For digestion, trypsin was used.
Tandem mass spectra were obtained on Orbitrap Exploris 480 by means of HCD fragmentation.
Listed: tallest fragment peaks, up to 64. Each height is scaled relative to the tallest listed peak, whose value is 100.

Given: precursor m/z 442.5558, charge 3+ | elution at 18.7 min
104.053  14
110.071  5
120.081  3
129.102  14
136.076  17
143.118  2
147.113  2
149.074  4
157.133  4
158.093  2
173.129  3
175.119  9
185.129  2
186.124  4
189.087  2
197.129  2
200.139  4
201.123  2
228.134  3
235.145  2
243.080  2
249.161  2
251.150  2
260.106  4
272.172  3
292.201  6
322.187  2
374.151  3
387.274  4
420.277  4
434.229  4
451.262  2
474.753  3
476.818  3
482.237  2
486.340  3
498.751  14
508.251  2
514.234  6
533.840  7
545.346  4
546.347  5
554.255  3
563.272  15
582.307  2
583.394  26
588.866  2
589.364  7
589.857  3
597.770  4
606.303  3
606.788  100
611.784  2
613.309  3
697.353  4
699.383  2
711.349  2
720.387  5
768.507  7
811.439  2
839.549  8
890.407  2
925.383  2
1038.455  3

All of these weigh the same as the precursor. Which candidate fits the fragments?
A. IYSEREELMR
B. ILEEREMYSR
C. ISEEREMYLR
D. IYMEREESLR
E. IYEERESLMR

The peptide is ISEEREMYLR (C).

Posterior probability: 0.99
Marked peaks: 104.05 imm M; 136.08 imm Y; 158.09 y1-NH3; 173.13 a2; 175.12 y1; 201.12 b2; 434.23 y6++; 451.26 y3; 498.75 y7++; 563.27 y8++; 582.31 y4; 606.79 y9++; 711.35 y5; 1038.46 b8